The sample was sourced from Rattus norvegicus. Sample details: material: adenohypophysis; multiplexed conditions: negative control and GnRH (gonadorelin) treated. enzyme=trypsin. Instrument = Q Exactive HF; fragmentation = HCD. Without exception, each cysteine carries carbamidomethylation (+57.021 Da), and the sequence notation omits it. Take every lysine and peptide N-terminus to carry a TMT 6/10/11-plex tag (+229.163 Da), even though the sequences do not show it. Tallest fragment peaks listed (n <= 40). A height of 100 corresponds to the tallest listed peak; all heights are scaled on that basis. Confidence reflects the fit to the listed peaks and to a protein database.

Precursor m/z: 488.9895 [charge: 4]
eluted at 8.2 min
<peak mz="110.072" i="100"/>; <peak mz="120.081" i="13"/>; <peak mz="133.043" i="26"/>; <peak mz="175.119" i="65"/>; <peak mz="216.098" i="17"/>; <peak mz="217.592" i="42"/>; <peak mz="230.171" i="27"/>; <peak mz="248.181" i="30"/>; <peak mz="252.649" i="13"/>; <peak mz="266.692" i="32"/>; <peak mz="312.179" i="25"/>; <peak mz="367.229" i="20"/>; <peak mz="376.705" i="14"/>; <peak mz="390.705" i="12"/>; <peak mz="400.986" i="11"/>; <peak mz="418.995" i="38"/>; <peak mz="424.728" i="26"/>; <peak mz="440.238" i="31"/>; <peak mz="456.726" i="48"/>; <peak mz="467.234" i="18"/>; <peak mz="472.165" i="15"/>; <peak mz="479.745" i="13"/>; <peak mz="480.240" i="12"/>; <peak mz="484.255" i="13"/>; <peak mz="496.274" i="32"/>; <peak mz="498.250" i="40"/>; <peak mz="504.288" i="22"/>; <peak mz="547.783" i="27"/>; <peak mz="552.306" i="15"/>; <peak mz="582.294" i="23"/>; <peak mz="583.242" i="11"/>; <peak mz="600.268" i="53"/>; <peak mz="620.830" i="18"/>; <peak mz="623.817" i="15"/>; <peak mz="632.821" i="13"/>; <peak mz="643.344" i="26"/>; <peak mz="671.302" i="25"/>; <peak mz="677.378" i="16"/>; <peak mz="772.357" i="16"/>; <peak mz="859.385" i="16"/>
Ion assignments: 110.072 imm H, 120.081 imm F, 133.043 imm C(cam), 175.119 y1, 216.098 int(SQ), 230.171 intact tag, 312.179 y2, 390.705 b4²⁺, 440.238 y3, 496.274 b2, 498.250 b6²⁺, 547.783 b7²⁺, 582.294 b8-H2O²⁺, 583.242 y4-NH3, 600.268 y4, 632.821 b9-H2O²⁺, 643.344 b3, 671.302 y5, 772.357 y6, 859.385 y7
Best match: EHFHSQVSTACQHR
Confidence: 0.99
Other contenders: none close
Formula: C79[13C]4H126N27[15N]O25S
Bonds covered: 11 of 13
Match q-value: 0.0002
Protein: RAB36, member RAS oncogene family (Rab36, A0ABK0L3X9)
Protein positions: 46-59
Precursor neutral mass: 1951.929 Da
Order taken from the database: E1-H2, S5-Q6